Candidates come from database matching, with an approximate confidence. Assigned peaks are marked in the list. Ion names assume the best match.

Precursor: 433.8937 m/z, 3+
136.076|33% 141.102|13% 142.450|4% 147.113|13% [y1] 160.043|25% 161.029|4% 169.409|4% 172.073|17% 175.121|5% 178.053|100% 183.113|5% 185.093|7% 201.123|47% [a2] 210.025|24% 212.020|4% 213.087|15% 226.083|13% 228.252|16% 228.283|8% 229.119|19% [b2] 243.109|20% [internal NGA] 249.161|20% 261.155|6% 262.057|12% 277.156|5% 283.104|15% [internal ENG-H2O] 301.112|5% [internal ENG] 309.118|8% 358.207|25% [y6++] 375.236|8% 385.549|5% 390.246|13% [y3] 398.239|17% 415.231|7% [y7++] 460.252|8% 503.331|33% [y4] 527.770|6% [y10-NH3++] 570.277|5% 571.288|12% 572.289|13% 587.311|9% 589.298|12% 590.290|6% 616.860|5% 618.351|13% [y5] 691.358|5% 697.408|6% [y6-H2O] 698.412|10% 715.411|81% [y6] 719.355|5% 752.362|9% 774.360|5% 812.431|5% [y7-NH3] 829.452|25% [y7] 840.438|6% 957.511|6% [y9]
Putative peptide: VENGANPDLSRK
Assignment confidence: very strong, 99%
Precursor mass error: +1.1 ppm
Explained intensity: 41%
Bond coverage: 8 of 11
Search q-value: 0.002
Observed mass: 1298.659 Da

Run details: The biological material was derived from Temnothorax nylanderi. Protease for the digest: trypsin. The fragmentation method was HCD, and the measurements were made on Q Exactive HF.